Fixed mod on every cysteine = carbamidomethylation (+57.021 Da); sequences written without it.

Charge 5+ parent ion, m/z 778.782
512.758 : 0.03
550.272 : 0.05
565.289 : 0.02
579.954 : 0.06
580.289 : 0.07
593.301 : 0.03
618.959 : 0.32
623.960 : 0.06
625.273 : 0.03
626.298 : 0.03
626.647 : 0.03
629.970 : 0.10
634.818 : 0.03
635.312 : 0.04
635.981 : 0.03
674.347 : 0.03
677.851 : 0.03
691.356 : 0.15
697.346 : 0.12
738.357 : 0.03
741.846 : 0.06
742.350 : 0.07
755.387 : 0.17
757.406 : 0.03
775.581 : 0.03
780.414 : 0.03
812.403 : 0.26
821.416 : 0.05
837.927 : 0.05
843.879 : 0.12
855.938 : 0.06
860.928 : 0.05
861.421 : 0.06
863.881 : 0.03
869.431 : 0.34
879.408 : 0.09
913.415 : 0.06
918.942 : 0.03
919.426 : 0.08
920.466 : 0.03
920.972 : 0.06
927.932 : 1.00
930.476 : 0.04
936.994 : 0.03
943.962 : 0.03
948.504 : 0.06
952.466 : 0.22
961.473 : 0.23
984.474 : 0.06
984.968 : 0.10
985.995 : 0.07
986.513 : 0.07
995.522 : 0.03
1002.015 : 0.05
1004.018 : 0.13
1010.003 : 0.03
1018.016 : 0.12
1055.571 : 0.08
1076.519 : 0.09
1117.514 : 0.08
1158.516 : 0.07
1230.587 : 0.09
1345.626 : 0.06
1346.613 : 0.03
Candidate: QLPRDAMGRPFIQNNPSIPAGFHDLGFTDFSCRK (prob. 0.90)
Modified residues: only the fixed ones; Calculated mass: 3888.8941 Da; Explained intensity: 58%; Cleavages seen: 14 of 33; Protein's organism: Homo sapiens
Peaks accounted for: {"927.932": "y(16)++", "869.431": "b(8)", "618.959": "y(16)+++", "812.403": "b(7)", "697.346": "y(5)", "843.879": "y(14)++", "984.968": "y(17)++ 13C", "1230.587": "y(10)", "879.408": "y(15)++", "1076.519": "y(19)++", "1117.514": "y(9)", "919.426": "y(16)-NH3++", "580.289": "b(15)+++", "742.350": "y(12)++ 13C", "984.474": "y(17)++", "861.421": "b(15)-NH3++", "741.846": "y(12)++", "1345.626": "y(11)", "913.415": "y(7)", "860.928": "b(15)-H2O++", "550.272": "y(4)", "625.273": "int PAGFHD", "593.301": "b(5)-NH3", "918.942": "y(16)-H2O++", "1010.003": "b(18)-NH3++"}

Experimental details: The material is from Homo sapiens. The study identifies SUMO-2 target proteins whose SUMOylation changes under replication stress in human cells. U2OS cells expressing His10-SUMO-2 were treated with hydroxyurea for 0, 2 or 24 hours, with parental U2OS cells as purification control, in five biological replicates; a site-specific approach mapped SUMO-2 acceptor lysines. Digestion was done with trypsin. The method of fragmentation was HCD.